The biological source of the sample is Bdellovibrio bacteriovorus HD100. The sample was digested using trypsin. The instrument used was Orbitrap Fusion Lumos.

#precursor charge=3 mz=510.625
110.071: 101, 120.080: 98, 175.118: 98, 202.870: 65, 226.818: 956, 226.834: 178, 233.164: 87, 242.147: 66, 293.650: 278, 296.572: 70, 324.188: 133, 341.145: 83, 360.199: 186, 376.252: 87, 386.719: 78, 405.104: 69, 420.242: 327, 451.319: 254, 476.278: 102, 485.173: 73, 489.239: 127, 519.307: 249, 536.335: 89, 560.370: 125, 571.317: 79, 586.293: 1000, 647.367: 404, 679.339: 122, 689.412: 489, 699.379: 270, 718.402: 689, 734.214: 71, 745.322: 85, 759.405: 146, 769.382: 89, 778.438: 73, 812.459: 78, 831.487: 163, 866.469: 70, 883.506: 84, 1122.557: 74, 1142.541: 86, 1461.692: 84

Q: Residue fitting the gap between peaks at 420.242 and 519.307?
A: Taking the difference yields 99.065, in agreement with valine (V), residue mass 99.068.

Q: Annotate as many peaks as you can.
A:
175.118	y1
360.199	y3
489.239	y4
586.293	y5
293.650	y5^2
699.379	y6
812.459	y7
883.506	y8
420.242	b1
519.307	b2
647.367	b3
718.402	b4
831.487	b5
866.469	y8-17
341.145	PEN internal

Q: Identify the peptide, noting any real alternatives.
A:
#1 (tmtpro)-DVQALLPENAR (0.99)

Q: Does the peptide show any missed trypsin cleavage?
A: Zero missed sites.

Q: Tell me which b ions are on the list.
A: b1, b2, b3, b4 and b5.

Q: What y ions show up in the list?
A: y1, y3, y4, y5, y6, y7 and y8.